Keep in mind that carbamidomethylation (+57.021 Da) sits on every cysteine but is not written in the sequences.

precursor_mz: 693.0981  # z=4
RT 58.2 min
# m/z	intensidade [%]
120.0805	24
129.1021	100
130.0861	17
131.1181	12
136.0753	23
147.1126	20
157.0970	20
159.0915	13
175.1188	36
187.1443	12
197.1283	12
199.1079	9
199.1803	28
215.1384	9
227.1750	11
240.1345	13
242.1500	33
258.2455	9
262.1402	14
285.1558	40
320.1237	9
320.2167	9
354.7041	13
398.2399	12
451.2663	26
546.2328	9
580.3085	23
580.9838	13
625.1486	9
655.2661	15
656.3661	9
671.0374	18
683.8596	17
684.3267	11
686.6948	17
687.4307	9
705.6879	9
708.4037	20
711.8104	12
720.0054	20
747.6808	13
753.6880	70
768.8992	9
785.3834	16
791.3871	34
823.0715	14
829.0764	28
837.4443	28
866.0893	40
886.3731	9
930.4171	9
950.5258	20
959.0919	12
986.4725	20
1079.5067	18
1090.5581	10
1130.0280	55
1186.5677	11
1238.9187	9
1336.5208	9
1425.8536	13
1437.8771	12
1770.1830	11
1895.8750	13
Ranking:
  [Carbamyl]-LQLLTGEHRPEDEEELEKELYR (confidence 99%)
Modified residues: carbamylation on the N-terminus
Formula: C119H189N33O43
Calculated monoisotopic mass: 2768.3617 Da
Precursor mass error: +0.6 ppm
Bonds covered: 12 of 21
Precursor neutral mass: 2768.363 Da
Marked peaks: y(1) (175.1188); y(3) (451.2663); y(4) (580.3085); y(5) (708.4037); y(5)^2+ (354.7041); y(6) (837.4443); y(7) (950.5258); y(15)^2+ (986.4725); y(17)^2+ (1079.5067); y(17)^3+ (720.0054); y(18)^2+ (1130.0280); y(18)^3+ (753.6880); y(19)^2+ (1186.5677); y(19)^3+ (791.3871); y(20)^3+ (829.0764); b(1) (157.0970); b(2) (285.1558); b(3) (398.2399); a(1) (129.1021); internal LT-28 (187.1443); internal LT-18 (197.1283); internal LL-28 (199.1803); internal LT (215.1384); internal LL (227.1750); internal QL (242.1500); imm. Y (136.0753)

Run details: The origin of the sample is Homo sapiens. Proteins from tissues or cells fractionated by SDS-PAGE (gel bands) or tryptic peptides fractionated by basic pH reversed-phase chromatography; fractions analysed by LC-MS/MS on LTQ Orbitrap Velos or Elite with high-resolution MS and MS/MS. Sample conditions: clinical group: histologically normal; time: adult; material: natural killer cells; extract: basic reversed-phase peptide fractionation; method: basic reversed-phase fractionation, LTQ Orbitrap Elite; fraction: 11. Digestion enzyme: trypsin. Dissociation method: HCD.